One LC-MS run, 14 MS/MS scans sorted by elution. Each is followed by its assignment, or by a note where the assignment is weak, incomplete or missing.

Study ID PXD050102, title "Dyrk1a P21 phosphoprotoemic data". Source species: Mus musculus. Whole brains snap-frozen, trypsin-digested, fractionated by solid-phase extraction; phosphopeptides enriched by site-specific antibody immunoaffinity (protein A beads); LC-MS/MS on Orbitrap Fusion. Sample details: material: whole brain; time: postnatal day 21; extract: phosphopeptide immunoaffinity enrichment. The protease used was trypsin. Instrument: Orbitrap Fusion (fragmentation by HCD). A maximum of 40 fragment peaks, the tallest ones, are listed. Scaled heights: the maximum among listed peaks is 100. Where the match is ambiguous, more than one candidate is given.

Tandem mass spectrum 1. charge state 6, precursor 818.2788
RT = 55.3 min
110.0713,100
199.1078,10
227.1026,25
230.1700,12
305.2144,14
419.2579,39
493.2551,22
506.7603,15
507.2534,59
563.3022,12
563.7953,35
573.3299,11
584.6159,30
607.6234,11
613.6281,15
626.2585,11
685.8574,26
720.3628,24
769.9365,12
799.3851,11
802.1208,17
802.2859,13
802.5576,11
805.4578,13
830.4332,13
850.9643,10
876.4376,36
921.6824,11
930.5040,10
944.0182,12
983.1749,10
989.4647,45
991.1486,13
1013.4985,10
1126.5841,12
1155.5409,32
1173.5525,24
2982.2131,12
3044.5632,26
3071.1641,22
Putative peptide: none found

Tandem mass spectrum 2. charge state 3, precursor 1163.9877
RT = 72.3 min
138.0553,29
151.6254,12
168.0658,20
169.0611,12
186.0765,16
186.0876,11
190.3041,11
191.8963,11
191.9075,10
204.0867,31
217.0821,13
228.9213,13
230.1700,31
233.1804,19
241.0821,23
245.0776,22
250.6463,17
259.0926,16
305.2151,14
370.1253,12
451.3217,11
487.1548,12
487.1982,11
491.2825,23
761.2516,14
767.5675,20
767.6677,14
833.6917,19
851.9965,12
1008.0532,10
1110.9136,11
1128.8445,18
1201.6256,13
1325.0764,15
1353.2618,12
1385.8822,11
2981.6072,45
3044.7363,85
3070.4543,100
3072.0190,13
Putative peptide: unassigned

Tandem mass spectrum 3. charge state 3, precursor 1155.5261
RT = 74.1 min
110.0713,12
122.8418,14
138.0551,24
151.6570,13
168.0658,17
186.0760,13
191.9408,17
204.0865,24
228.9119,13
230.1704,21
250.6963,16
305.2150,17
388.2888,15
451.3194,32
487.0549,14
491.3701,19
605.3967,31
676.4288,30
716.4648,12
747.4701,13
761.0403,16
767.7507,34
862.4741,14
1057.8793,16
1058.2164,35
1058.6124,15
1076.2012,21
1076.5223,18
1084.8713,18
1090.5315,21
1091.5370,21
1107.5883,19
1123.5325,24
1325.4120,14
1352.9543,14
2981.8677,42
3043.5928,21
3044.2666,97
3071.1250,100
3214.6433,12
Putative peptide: unknown

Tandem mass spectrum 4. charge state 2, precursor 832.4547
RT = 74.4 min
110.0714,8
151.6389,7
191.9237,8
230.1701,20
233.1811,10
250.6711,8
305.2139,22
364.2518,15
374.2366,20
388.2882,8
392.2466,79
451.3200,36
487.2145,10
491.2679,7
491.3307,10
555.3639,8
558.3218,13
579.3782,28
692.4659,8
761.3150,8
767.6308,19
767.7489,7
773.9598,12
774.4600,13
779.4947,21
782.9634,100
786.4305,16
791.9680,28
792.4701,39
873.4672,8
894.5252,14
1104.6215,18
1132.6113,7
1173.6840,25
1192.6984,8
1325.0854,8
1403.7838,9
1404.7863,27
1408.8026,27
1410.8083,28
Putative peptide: unknown

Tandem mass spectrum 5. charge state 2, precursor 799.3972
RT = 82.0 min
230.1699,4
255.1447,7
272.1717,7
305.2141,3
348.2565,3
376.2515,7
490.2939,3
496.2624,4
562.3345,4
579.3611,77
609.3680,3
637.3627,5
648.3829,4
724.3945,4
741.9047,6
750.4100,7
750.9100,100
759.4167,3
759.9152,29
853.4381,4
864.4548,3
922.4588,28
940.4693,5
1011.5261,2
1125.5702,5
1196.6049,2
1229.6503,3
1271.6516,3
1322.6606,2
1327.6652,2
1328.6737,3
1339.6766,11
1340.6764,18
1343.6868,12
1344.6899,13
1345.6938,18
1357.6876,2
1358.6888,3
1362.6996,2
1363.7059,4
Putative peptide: (+42.01)-M(+15.99)VPSRSGQRPDGPR (toss-up)
Interpreted peaks: y(2) (272.17), y(2)-NH3 (255.14), y(10) (1125.57), y(8)-H2O (864.45)

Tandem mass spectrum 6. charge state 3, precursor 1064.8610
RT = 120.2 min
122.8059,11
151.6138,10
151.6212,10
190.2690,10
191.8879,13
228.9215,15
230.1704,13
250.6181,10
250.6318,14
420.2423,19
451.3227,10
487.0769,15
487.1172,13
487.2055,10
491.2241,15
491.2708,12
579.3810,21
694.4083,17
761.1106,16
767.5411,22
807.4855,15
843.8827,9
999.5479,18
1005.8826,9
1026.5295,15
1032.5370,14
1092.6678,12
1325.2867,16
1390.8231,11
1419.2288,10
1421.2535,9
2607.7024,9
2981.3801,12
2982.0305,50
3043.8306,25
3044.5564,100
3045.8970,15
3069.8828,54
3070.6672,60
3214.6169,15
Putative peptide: (+304.21)-DGNS(+79.97)SK(+304.21)GS(+79.97)EGDGQITAILDQK(+304.21) (long shot); (+304.21)-DGNS(+79.97)S(+79.97)K(+304.21)GSEGDGQITAILDQK(+304.21) (long shot); (+304.21)-DGNSS(+79.97)K(+304.21)GS(+79.97)EGDGQITAILDQK(+304.21) (long shot)
Interpreted peaks, assuming the first: y(2) (579.38), b(1) (420.24), y(3) (694.41), y(4) (807.49), y(7) (1092.67), y(10) (1390.82), y(1) (451.32)

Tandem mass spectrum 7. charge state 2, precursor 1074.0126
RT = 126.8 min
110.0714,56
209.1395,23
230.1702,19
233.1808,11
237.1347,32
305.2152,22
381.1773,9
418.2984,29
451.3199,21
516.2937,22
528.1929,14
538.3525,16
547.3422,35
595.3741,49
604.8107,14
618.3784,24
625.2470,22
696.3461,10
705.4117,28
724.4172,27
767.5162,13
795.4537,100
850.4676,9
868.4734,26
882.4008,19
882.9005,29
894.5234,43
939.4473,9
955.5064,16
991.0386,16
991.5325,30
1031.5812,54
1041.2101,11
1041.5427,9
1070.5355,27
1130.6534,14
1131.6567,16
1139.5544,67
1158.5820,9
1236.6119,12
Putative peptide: (+304.21)-LGS(+79.97)LAS(+79.97)DPFADASK(+304.21) (long shot)
Interpreted peaks: y(5) (795.45), b(1) (418.30), y(4) (724.42), intact tag (305.22), y(1) (451.32), y(2) (538.35)

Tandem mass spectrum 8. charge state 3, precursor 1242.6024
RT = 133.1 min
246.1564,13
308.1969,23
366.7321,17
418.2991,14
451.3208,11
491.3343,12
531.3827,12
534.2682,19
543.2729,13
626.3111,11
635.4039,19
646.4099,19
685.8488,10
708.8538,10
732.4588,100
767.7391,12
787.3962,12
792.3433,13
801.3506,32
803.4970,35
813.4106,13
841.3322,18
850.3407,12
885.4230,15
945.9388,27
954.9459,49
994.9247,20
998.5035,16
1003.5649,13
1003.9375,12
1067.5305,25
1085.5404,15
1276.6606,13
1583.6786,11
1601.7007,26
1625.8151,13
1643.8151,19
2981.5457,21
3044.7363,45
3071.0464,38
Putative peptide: no reliable match

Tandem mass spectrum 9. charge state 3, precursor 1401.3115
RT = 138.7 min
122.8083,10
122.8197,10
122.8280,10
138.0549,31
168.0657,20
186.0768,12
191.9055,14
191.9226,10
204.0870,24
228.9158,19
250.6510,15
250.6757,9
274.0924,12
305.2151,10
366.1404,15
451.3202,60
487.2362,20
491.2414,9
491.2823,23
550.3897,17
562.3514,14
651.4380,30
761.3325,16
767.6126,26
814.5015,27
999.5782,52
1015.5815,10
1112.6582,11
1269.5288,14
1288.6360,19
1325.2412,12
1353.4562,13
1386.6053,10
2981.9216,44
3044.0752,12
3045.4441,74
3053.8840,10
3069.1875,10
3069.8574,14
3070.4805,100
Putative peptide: unidentified

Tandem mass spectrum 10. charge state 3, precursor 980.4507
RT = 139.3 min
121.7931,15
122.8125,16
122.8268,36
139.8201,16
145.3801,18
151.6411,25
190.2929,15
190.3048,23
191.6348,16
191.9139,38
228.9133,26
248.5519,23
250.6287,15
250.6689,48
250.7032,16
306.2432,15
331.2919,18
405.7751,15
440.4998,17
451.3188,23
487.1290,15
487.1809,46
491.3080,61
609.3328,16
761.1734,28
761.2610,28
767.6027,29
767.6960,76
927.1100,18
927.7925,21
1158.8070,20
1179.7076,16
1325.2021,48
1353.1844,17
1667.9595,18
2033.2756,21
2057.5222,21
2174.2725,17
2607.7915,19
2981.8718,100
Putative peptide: no peptide assigned

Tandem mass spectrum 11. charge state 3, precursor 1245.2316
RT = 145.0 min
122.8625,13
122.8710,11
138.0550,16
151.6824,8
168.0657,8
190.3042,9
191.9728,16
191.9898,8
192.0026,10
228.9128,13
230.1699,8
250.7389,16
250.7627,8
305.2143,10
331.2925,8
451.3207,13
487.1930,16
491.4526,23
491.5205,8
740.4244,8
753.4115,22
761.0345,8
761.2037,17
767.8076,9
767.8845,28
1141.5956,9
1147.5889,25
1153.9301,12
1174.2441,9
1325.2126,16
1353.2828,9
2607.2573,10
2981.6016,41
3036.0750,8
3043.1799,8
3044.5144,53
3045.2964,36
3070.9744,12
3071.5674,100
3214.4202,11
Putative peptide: unknown

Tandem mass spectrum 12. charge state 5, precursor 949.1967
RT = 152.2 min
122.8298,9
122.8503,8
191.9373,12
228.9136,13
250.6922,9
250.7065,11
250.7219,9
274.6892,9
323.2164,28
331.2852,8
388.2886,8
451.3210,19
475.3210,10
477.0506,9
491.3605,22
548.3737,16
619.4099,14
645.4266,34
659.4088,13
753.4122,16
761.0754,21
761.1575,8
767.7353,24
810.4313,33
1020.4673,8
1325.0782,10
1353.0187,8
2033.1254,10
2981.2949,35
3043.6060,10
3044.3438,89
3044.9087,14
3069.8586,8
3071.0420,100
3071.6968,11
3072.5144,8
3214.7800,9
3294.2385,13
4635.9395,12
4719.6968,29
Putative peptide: none found

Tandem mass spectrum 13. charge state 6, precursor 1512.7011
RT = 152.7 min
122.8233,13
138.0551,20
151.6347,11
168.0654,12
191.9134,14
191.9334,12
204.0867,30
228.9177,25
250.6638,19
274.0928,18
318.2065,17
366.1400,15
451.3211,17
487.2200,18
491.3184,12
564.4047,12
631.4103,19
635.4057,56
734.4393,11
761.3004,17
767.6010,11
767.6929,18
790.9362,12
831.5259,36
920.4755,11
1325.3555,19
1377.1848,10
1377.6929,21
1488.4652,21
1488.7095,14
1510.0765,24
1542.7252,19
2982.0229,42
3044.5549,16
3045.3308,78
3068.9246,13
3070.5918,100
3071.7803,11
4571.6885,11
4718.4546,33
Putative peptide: no peptide assigned

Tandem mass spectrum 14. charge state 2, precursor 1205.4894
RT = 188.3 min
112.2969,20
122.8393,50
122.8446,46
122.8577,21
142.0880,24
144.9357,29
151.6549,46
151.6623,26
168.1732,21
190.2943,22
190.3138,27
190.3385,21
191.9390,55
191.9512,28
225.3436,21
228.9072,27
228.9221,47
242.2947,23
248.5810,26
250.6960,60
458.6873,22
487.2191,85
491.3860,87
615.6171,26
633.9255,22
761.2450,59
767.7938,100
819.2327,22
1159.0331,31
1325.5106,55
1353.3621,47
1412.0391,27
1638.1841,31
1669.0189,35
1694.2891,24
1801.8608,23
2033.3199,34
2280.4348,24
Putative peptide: none found